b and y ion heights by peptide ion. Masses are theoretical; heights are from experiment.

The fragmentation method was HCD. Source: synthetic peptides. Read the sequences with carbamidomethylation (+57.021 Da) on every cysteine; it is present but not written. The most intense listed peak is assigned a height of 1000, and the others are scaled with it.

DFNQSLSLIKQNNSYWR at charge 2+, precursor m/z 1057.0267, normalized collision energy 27
'175.119': 62 "y1+"
'361.198': 62 "y2+"
'505.204': 62 "b4+"
'592.236': 62 "b5+"
'792.352': 62 "b7+"
'804.928': 125 "y13++"
'839.379': 250 "y6+"
'868.958': 125 "y14++"
'925.979': 188 "y15++"
'967.438': 438 "y7+"
'999.513': 438 "y16++"
'1018.520': 62 "b9+"
'1095.533': 1000 "y8+"
'1208.617': 438 "y9+"
'1321.701': 250 "y10+"
'1408.733': 625 "y11+"
'1521.817': 125 "y12+"
'1608.849': 250 "y13+"

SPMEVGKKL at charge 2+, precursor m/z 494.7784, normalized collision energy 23
'132.102': 90 "y1+"
'185.092': 330 "b2+"
'260.197': 290 "y2+"
'316.133': 60 "b3+"
'402.736': 450 "y7++"
'429.231': 1000 "b8++"
'445.175': 330 "b4+"
'445.313': 270 "y4+"
'451.262': 900 "y8++"
'544.244': 240 "b5+"
'544.382': 340 "y5+"
'601.265': 50 "b6+"
'673.424': 310 "y6+"
'729.360': 180 "b7+"
'804.465': 510 "y7+"
'857.455': 100 "b8+"
'901.518': 30 "y8+"

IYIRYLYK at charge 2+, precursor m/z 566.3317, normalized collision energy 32
'147.113': 610 "y1+"
'277.155': 230 "b2+"
'310.176': 470 "y2+"
'355.205': 90 "b5++"
'428.258': 70 "y6++"
'509.790': 210 "y7++"
'546.340': 280 "b4+"
'709.403': 470 "b5+"
'742.425': 190 "y5+"
'822.487': 970 "b6+"
'855.509': 770 "y6+"
'985.551': 520 "b7+"
'1018.572': 1000 "y7+"

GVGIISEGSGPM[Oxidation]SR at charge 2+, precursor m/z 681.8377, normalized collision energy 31
'157.097': 80 "b2+"
'175.119': 30 "y1+"
'214.119': 360 "b3+"
'262.151': 30 "y2+"
'327.203': 380 "b4+"
'440.287': 50 "b5+"
'462.198': 10 "y9++"
'506.239': 70 "y4+"
'518.740': 30 "y10++"
'563.261': 150 "y5+"
'650.293': 100 "y6+"
'707.314': 440 "y7+"
'836.357': 230 "y8+"
'923.389': 1000 "y9+"
'1036.473': 690 "y10+"
'1206.578': 60 "y12+"